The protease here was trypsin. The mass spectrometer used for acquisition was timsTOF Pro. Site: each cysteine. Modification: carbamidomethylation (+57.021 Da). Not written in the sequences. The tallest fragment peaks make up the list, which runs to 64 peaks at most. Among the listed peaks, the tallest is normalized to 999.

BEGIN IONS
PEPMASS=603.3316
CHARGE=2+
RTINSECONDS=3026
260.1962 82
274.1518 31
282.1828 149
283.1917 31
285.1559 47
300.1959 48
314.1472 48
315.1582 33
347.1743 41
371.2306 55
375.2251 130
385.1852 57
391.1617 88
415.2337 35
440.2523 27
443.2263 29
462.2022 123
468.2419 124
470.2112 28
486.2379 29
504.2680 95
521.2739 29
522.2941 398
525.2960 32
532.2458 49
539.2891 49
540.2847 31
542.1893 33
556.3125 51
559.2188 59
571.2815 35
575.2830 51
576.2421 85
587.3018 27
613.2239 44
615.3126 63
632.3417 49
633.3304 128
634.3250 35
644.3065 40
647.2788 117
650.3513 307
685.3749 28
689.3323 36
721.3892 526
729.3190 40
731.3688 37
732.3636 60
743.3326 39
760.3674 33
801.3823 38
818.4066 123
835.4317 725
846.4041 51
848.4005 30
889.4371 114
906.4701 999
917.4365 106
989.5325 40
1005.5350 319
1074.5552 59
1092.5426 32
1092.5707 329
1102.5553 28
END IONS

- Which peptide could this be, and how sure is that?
  LSVANAQFDLK (confidence 99%)

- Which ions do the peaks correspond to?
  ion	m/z
y8	906.4701
y7	835.4317
y6	721.3892
y4	522.2941
y10	1092.5707
y9	1005.5350
y5	650.3513
b3-H2O	282.1828
y3	375.2251
y5-NH3	633.3304
b5-NH3	468.2419
internal AQFD	462.2022
y7-NH3	818.4066
y8-NH3	889.4371
internal QFD	391.1617
y2	260.1962
y10-H2O	1074.5552
internal ANAQ	385.1852
b4	371.2306
b6	556.3125
b6-NH3	539.2891
y5-H2O	632.3417
internal NAQ	314.1472
b3	300.1959
internal VAN	285.1559
internal AQF	347.1743

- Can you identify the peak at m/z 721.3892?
  The peak at m/z 721.3892 belongs to y6, i.e. the last 6 residues (AQFDLK), charge 1+.

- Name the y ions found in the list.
  y2, y3, y4, y5, y6, y7, y8, y9 and y10.